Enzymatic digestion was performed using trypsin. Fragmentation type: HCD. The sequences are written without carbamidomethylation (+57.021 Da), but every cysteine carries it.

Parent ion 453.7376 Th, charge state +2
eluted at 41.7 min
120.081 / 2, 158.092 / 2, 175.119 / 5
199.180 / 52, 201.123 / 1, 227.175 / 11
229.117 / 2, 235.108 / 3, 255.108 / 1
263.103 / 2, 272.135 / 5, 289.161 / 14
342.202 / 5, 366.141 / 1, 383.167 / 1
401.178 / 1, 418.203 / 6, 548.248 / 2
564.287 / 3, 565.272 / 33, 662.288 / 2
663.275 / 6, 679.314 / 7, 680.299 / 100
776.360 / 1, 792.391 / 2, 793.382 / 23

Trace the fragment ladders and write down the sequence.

Precursor record: m/z 453.7376 | charge 2+ | neutral mass 905.461 Da.

y series from the C-terminal end, starting value H2O + H+ (19.018):
y1 175.119: +156.101 = R
y2 289.161: +114.042 = N
y3 418.203: +129.042 = tentatively E
y4 565.272: +147.069 = F
y5 680.299: +115.027 = D
y6 793.382: +113.083 = L/I
Remaining mass between the last y ion and MH+: 113.09 = L/I

b series, read from the N-terminus, beginning at a proton (1.007):
b2 227.175: +226.168 = tentatively L/I + L/I
b3 342.202: +115.027 = D

Result: LLDF<129.042>NR, incomplete where a mass is shown. Each L may be isoleucine.

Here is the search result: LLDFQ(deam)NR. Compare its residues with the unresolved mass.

Q(deam) accounts for the 129.042 gap (calc. 129.043).
Peptide mass: 905.461 Da (calculated).

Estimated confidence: 95%
Matched peaks: y1 +R = 175.119 | y2 +N = 289.161 | y3 +Q(deam) = 418.203 | y4 +F = 565.272 | y5 +D = 680.299 | y6 +L = 793.382 | b2 +LL = 227.175 | b3 +D = 342.202 | y1-NH3 = 158.092 | y2-NH3 = 272.135 | y3-NH3 = 401.178 | y4-NH3 = 548.248 | y5-H2O = 662.288 | y5-NH3 = 663.275 | y6-NH3 = 776.360 | a2 = 199.180 | int. LD-CO = 201.123 | int. LD = 229.117 | int. DF-CO = 235.108 | int. DF = 263.103 | immonium F = 120.081